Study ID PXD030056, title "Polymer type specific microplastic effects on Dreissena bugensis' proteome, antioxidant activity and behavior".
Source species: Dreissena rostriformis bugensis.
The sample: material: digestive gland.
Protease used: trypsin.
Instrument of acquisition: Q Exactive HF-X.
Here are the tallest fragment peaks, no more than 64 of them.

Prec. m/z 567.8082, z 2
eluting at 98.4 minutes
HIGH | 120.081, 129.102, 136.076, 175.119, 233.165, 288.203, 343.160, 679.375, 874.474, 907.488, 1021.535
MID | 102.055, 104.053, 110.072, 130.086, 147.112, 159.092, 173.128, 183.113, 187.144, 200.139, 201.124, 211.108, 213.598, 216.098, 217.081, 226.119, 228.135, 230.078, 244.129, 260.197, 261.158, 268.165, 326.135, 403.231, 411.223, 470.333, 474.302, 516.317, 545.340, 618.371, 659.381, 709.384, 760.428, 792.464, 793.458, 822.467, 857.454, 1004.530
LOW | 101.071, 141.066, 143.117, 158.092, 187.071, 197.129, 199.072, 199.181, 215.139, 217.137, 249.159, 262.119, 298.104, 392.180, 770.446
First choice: INDLYIDLR (0.99)
Precursor mass error: -5.5 ppm
Matched intensity: 38%
Bond coverage: 8 of 8
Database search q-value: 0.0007
Precursor neutral mass: 1133.602 Da
Peak labels:
175.119 y1
288.203 y2
403.231 y3
516.317 y4
679.375 y5
792.464 y6
907.488 y7
1021.535 y8
228.135 b2
343.160 b3
158.092 y1-NH3
211.108 b2-NH3
326.135 b3-NH3
200.139 a2
392.180 int(DLY)
136.076 imm Y